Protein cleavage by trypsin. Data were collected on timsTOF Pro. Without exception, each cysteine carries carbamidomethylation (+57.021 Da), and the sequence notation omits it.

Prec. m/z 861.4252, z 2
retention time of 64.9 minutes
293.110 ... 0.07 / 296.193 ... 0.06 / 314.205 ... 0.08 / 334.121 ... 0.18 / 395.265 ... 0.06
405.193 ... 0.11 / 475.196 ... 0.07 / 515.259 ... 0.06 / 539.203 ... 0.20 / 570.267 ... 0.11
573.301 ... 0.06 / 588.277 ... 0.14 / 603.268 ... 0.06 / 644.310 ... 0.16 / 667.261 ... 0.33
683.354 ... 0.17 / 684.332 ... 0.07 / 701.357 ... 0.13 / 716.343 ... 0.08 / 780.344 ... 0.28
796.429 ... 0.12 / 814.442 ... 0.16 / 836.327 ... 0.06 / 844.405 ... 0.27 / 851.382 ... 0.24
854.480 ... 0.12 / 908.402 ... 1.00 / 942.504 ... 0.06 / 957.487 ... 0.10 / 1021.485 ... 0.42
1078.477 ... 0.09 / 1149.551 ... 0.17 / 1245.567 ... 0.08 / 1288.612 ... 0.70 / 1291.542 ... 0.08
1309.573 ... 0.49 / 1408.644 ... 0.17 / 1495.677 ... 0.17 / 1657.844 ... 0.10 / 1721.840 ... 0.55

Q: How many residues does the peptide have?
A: Its length is 15 residues.

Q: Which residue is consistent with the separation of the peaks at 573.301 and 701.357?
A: Observed difference: 128.056. Matching residue: glutamine (Q). Residue mass: 128.059.

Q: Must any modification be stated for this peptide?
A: Yes, it has oxidation on M13.

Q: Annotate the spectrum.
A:
y4: 539.203
y5 +Q: 667.261
y6 +L: 780.344
y7 +A: 851.382
y8 +G: 908.402
y9 +L: 1021.485
y10 +Q: 1149.551
y11 +C: 1309.573
y12 +V: 1408.644
y13 +S: 1495.677
b3 +LLS: 314.205
b5 +VC: 573.301
b6 +Q: 701.357
b7 +L: 814.442
b9 +GA: 942.504
y6-CH4SO: 716.343
y8-CH4SO: 844.405
y9-CH4SO: 957.487
y11-CH4SO: 1245.567
b3-H2O: 296.193
b4-H2O: 395.265
b6-H2O: 683.354
b6-NH3: 684.332
b7-H2O: 796.429
precursor: 1721.840
int SVCQ: 475.196

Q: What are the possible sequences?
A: LLSVCQLGALQCM(ox)GR (0.99)

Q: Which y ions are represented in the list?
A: y4, y5, y6, y7, y8, y9, y10, y11, y12 and y13.